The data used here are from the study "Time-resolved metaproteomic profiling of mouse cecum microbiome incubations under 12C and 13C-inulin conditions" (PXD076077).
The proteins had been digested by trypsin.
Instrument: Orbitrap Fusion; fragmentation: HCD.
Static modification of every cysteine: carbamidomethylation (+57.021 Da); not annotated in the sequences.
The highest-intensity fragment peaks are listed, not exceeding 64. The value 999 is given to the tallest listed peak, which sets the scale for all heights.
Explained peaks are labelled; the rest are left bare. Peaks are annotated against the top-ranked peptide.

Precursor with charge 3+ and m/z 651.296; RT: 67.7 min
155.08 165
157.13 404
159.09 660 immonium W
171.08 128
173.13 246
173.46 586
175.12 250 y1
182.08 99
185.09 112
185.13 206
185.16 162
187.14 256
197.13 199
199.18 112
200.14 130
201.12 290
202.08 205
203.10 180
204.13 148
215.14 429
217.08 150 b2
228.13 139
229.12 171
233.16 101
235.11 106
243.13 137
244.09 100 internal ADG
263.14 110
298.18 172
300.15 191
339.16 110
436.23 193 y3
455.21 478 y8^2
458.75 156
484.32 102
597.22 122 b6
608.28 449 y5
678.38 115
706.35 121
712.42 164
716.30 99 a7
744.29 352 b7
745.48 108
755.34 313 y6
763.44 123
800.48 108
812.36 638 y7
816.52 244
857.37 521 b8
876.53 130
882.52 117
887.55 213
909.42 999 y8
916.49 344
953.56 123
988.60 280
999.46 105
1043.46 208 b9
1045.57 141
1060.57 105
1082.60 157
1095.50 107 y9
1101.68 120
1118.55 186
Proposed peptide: TDADGHFIWPGFGDNFR
Conf.: firm, 99%
Modifications: none; Matched intensity: 40%; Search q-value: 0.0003